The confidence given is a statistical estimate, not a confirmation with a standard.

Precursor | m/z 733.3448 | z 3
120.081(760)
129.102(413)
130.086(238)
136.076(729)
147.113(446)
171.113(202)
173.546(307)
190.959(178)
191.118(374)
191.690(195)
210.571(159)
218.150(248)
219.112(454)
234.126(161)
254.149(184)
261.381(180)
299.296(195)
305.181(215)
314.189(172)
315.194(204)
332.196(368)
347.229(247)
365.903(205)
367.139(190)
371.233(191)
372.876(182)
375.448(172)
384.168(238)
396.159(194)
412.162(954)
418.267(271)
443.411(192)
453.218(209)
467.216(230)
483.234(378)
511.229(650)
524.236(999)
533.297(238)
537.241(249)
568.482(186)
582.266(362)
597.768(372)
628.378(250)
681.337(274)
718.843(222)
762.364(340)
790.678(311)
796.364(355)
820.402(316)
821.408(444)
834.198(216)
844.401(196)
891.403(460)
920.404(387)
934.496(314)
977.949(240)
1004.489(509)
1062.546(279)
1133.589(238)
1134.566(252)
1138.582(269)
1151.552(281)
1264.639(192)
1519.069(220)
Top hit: (pyro)-QYHVAVDHNFLENDDLSAK
How sure: secure, 99%
PTMs: cyclisation to pyroglutamate on the N-terminus; Molecular formula: C97H140N26O33; Mass error: +2.3 ppm; Neutral mass: 2197.013 Da
Assigned peaks: 147.11: y_1, 218.15: y_2, 305.18: y_3, 418.27: y_4, 533.30: y_5, 762.36: y_7, 891.40: y_8, 1004.49: y_9, 1151.55: y_10, 844.40: y_15++, 412.16: b_3, 511.23: b_4, 582.27: b_5, 681.34: b_6, 796.36: b_7, 467.22: b_8++, 524.24: b_9++, 597.77: b_10++, 718.84: b_12++, 129.10: y_1-H2O, 130.09: y_1-NH3, 384.17: a_3, 483.23: a_4, 171.11: int. VA, 367.14: int. DHN, 120.08: Imm-F, 136.08: Imm-Y

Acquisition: Proteolysis was carried out with trypsin. Measurements were performed with Orbitrap Fusion as the instrument.